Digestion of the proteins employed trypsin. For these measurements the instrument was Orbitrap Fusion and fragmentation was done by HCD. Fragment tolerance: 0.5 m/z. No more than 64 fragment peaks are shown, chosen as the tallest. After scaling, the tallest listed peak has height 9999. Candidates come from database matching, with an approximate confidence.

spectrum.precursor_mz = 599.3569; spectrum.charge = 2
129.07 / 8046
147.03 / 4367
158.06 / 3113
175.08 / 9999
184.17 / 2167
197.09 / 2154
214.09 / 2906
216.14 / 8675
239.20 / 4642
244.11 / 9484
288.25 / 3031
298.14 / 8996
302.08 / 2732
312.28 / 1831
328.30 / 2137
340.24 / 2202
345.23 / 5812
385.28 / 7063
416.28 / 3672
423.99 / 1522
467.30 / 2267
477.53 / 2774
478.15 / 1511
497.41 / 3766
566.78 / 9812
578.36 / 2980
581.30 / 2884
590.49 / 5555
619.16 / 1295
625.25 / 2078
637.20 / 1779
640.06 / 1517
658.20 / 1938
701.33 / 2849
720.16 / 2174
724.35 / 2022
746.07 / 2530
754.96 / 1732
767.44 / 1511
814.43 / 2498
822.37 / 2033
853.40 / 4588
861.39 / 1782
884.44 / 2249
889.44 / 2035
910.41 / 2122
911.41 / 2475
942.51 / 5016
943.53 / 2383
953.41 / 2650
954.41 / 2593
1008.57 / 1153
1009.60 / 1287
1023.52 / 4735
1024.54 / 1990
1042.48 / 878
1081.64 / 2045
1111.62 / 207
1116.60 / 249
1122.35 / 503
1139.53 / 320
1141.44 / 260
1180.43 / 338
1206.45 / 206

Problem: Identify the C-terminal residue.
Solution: R, that is, arginine.

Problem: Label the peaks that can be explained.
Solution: y1+ +R 175.08 | y2+ +L 288.25 | y3+ +G 345.23 | y6+ +QVE 701.33 | y7+ +I 814.43 | y8+ +Q 942.51 | b4+ 497.41 | b5+ +Q 625.25 | b6+ +V 724.35 | b7+ +E 853.40 | b8+ +G 910.41 | b9+ +L 1023.52 | y1-NH3+ 158.06 | b2-NH3+ 239.20 | parent-H2O++ 590.49 | y8+ M+1 943.53 | b9+ M+1 1024.54

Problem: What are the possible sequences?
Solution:
- VRQIQVEGLR (firm)